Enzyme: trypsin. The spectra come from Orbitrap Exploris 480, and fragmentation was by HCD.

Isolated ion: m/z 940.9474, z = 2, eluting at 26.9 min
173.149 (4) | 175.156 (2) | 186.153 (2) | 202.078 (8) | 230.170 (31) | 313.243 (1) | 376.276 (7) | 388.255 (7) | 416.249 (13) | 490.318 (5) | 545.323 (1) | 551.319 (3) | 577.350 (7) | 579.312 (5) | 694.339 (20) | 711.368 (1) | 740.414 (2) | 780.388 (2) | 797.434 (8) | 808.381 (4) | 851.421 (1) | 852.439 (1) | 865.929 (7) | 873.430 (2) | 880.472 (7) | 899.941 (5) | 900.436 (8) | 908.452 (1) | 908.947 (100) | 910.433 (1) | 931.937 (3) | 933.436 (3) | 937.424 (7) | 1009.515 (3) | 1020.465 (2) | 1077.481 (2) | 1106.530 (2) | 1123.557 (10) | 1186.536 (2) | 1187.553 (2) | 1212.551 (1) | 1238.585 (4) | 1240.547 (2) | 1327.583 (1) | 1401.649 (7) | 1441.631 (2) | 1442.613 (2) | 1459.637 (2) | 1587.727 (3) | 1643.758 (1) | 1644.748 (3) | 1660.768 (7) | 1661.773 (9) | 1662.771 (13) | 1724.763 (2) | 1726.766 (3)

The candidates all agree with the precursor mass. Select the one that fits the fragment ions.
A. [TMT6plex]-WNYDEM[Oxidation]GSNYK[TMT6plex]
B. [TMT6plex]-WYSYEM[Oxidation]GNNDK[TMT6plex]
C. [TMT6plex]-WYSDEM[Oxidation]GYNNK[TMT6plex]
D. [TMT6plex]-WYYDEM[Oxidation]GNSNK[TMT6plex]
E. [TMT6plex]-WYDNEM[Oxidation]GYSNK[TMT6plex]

The answer is E.

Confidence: 99%
Marked peaks: 376.28 y1 +K[TMT6plex], 490.32 y2 +N, 577.35 y3 +S, 740.41 y4 +Y, 797.43 y5 +G, 1187.55 y8 +NEM[Oxidation], 416.25 b1 +[TMT6plex]-W, 579.31 b2 +Y, 694.34 b3 +D, 808.38 b4 +N, 937.42 b5 +E, 880.47 y6-CH4SO, 1009.52 y7-CH4SO, 1123.56 y8-CH4SO, 1238.59 y9-CH4SO, 1401.65 y10-CH4SO, 1020.47 b6-CH4SO, 1077.48 b7-CH4SO, 1240.55 b8-CH4SO, 1327.58 b9-CH4SO, 388.26 a1, 551.32 a2, 780.39 a4, 908.95 precursor-CH4SO++, 931.94 precursor-H2O++, 230.17 cleaved tag